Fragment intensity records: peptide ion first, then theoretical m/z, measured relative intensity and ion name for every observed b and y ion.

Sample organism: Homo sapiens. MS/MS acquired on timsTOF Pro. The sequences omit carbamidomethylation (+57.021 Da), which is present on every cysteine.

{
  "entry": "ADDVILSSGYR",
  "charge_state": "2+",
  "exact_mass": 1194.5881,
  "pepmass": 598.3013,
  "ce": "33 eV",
  "msms": [[302.098, 50, "b3"], [395.204, 17, "y3"], [401.167, 26, "b4"], [482.236, 25, "y4"], [514.251, 12, "b5"], [569.268, 96, "y5"], [682.352, 100, "y6"], [795.436, 69, "y7"], [894.504, 23, "y8"], [1009.531, 14, "y9"], [1124.558, 11, "y10"]]
}

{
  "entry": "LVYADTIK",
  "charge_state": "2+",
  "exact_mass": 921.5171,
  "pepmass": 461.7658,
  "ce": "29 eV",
  "msms": [[361.245, 100, "y3"], [376.223, 30, "b3"], [476.271, 11, "y4"], [547.309, 38, "y5"], [710.372, 33, "y6"], [809.440, 31, "y7"]]
}

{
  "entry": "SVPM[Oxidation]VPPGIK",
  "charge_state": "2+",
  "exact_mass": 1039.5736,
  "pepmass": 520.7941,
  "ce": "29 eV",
  "msms": [[414.271, 98, "y4"], [511.324, 98, "y5"], [610.392, 100, "y6"], [724.370, 65, "b7"], [757.428, 55, "y7"], [854.480, 33, "y8"]]
}

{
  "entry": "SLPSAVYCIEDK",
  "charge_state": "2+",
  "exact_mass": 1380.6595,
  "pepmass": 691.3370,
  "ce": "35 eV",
  "msms": [[262.140, 100, "y2"], [391.182, 83, "y3"], [504.266, 63, "y4"], [664.297, 61, "y5"], [718.377, 61, "b7"], [827.360, 15, "y6"], [926.429, 22, "y7"], [991.492, 50, "b9"], [997.466, 80, "y8"], [1084.498, 62, "y9"], [1181.551, 65, "y10"]]
}